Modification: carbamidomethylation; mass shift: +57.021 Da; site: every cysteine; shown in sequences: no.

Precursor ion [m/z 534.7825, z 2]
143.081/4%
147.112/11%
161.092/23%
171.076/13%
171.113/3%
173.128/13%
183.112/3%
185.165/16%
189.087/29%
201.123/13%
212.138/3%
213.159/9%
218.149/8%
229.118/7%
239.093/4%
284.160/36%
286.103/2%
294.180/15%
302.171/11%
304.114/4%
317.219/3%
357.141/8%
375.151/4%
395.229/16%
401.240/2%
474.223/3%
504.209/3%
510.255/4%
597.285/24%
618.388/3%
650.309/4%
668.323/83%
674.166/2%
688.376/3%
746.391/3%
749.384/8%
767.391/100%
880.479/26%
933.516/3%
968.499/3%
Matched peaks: [(147.112, "y1 +K"), (294.180, "y2 +F"), (395.229, "y3 +T"), (510.255, "y4 +D"), (597.285, "y5 +S"), (668.323, "y6 +A"), (767.391, "y7 +V"), (880.479, "y8 +I"), (189.087, "b2 +TS"), (302.171, "b3 +I"), (401.240, "b4 +V"), (650.309, "y6-H2O"), (749.384, "y7-H2O"), (171.076, "b2-H2O"), (284.160, "b3-H2O"), (161.092, "a2"), (171.113, "internal VA"), (173.128, "internal SI-CO"), (183.112, "internal SI-H2O"), (185.165, "internal IV-CO"), (201.123, "internal SI"), (213.159, "internal IV"), (286.103, "internal SDT-H2O"), (304.114, "internal SDT"), (375.151, "internal ASDT")]
Match: TSIVASDTFK
Match confidence: very high
Molecular formula: C47H77N11O17
Calculated mass: 1067.5499 Da
Matched intensity: 89%
Precursor neutral mass: 1067.550 Da
Residues whose order the peaks leave open: T1-S2

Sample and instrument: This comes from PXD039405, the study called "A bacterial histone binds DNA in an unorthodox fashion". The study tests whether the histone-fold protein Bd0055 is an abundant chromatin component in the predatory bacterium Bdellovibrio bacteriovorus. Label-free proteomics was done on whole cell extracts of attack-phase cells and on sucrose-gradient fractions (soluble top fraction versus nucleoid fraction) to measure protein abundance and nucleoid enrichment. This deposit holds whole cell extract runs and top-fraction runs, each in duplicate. The enzyme used for digestion was trypsin. Fragmented using HCD.